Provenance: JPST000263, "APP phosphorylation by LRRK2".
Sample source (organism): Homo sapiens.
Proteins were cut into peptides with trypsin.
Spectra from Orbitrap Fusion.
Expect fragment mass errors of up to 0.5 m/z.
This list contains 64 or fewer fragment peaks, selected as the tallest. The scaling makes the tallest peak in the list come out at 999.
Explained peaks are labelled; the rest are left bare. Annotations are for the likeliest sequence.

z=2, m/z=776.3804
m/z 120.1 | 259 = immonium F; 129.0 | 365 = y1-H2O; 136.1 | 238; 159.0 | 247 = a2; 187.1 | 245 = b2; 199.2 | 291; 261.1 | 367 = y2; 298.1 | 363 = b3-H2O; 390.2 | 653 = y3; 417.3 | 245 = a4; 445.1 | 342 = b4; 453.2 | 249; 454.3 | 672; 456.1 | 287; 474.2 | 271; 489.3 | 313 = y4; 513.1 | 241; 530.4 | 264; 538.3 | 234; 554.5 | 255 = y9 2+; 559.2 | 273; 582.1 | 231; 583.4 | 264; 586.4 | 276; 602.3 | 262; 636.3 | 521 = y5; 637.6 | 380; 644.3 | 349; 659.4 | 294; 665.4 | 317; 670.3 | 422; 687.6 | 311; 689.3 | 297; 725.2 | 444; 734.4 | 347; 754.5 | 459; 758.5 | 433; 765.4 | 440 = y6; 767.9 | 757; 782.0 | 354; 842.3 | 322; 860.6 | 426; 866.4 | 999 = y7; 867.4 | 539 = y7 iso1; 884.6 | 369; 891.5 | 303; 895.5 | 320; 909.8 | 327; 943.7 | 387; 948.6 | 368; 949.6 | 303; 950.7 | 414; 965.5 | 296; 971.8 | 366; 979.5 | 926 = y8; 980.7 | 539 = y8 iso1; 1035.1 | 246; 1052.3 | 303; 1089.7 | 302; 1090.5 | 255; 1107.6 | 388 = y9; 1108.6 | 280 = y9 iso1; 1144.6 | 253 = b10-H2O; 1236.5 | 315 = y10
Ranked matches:
1. VSEEQLTEFVENK, 0.99
Chemical formula: C67H106N16O26
Calculated monoisotopic mass: 1550.7464 Da
Backbone bonds with an ion: 10 of 12
Protein match: Leucine-rich repeat serine/threonine-protein kinase 2 (LRRK2, Q5S007)
Location: 191-203
Protein's organism: Homo sapiens
Neutral mass: 1550.746 Da
Stretches of unproven order: V1-S2, N12-K13